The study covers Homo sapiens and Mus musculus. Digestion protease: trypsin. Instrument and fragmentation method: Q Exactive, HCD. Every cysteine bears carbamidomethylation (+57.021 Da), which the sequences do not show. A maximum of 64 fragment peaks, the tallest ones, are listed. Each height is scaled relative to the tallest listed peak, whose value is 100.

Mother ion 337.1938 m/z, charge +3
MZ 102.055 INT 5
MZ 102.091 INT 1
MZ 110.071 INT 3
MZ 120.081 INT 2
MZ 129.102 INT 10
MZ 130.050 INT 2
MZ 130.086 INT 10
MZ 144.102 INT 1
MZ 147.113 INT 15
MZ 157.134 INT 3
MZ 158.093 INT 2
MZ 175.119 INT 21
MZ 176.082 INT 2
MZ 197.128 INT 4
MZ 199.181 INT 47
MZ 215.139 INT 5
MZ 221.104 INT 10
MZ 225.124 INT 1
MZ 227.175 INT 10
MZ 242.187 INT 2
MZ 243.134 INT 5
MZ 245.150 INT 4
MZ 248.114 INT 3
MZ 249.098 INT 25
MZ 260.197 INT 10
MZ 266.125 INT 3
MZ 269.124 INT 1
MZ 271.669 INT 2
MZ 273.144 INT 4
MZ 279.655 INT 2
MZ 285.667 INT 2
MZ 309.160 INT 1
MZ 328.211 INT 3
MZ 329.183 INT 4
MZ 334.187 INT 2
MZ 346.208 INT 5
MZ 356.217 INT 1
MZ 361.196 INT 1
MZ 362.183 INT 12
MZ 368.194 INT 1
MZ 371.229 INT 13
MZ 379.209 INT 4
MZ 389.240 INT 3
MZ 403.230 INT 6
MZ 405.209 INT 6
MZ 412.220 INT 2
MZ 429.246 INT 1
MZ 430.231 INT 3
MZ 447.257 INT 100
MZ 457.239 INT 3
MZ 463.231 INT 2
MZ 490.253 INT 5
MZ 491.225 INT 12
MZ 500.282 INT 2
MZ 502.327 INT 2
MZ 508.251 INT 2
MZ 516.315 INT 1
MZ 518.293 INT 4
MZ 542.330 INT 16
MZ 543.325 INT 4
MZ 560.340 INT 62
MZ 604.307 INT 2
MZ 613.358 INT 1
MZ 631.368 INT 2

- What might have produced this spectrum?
  QHLEIELK
Estimated probability: 99%

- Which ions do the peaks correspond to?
  249.098 = b2-NH3 | 147.113 = y1 | 371.229 = y3-H2O | 362.183 = b3-NH3 | 491.225 = b4-NH3 | 260.197 = y2 | 129.102 = y1-H2O | 130.086 = y1-NH3 | 102.055 = imm E | 379.209 = b3 | 266.125 = b2 | 248.114 = b2-H2O | 389.240 = y3 | 110.071 = imm H | 508.251 = b4 | 242.187 = y2-H2O | 502.327 = y4 | 604.307 = b5-NH3 | 631.368 = y5 | 361.196 = b3-H2O | 613.358 = y5-H2O | 356.217 = int LEI

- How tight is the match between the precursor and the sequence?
  The mass error is -0.8 ppm, as the calculated m/z is 337.1941.

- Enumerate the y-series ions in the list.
  y1, y2, y3, y4 and y5.